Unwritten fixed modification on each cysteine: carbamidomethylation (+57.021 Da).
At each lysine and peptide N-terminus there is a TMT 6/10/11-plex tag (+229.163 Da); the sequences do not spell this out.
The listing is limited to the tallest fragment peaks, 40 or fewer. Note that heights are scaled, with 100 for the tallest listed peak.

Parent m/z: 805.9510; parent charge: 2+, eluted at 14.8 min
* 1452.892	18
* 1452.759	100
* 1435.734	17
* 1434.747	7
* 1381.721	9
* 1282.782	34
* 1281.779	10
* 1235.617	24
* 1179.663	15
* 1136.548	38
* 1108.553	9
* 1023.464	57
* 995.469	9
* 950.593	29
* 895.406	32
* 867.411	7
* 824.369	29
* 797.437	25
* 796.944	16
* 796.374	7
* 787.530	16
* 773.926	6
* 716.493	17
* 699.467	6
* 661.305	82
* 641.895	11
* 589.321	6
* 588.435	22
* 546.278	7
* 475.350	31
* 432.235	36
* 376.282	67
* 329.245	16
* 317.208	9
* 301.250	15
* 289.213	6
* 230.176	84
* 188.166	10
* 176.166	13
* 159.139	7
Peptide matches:
* SDNDYAQLVK, probability 0.99
Mods: only the fixed ones
Formula: C65[13C]8H117N15[15N]2O23
Theoretical neutral mass: 1609.8717 Da
Share of listed intensity explained: 62%
Backbone bonds with an ion: 9 of 9
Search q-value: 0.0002
Precursor neutral mass: 1609.887 Da
Order taken from the database: none
Matched peaks: 661.305 is b4, 376.282 is y1, 1023.464 is b7, 1136.548 is b8, 432.235 is b2, 895.406 is b6, 475.350 is y2, 950.593 is y6, 824.369 is b5, 797.437 is prec-NH3++, 1235.617 is b9, 588.435 is y3, 716.493 is y4, 787.530 is y5, 796.944 is prec-H2O++, 1179.663 is y8, 995.469 is a7, 317.208 is b1, 1108.553 is a8, 546.278 is b3, 796.374 is a5, 867.411 is a6, 699.467 is y4-NH3, 289.213 is a1

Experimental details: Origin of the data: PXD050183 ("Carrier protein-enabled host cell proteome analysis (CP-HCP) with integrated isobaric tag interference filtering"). This one is from Escherichia coli. DH5-alpha E. coli grown in LB, lysed, trypsin-digested, TMT-labelled and multiplexed with varying carrier proteome and BSA; analysed on Orbitrap Fusion by data-dependent MS2 or SPS-MS3 with real-time search. Sample conditions: strain: DH5-alpha; material: cell lysate digest; medium: LB broth. Peptides were produced with trypsin as the protease. For these measurements the instrument was Orbitrap Fusion and fragmentation was done by HCD.